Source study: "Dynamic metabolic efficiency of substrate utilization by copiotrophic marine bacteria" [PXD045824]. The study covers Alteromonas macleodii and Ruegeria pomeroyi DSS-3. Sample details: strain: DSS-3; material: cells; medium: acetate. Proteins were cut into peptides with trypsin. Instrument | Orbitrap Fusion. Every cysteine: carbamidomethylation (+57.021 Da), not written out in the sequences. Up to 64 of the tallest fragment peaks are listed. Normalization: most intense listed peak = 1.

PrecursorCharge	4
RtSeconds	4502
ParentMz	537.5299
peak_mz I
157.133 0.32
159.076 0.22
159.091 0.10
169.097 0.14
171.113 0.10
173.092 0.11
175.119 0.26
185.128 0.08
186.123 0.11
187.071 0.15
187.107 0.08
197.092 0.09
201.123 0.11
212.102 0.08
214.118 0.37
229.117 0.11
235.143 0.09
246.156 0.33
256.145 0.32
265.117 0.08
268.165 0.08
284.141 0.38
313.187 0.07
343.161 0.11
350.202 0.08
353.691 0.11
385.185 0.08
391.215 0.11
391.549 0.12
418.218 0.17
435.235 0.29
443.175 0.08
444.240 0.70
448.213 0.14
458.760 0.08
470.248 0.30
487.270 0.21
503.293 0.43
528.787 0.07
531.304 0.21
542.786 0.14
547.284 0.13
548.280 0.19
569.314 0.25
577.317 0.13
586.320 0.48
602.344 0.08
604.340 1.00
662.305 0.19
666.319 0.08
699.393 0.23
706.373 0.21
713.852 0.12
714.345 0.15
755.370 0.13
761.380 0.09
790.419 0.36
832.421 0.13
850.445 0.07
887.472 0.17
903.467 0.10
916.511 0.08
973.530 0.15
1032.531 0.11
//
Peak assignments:
y1: 175.12
a2: 186.12
b2-NH3: 197.09
b2: 214.12
internal GPL: 268.17
b3: 313.19
internal NVE: 343.16
y6 2+: 353.69
y11 3+: 391.22
y11 3+ 13C: 391.55
y8 2+: 458.76
y4: 470.25
y9 2+: 487.27
y10-H2O 2+: 528.79
y5: 569.31
y11-H2O 2+: 577.32
y11 2+: 586.32
y6: 706.37
y8: 916.51
y9: 973.53
First choice: VNVEYVSANPTGPLHVGHTR, probability 90%
Modifications: none
Calculated mass: 2146.0919 Da
Explained intensity: 29%
Protein: Arginine--tRNA ligase (argS, Q5LQI6)
Protein positions: 124-143
Precursor neutral mass: 2146.090 Da
Order not fixed by the main ion series: V1-N2, E4-N9, P10-T11, P13-L14, G17-T19
Apparently also in the isolation window: ALGEAHSLAVDVSDAR (3+, m/z 537.61): b2 185.13, y2 246.16, y4 448.21, y5 547.28, y6 662.31, b7 666.32, y7 761.38, b9 850.45, y10 1032.53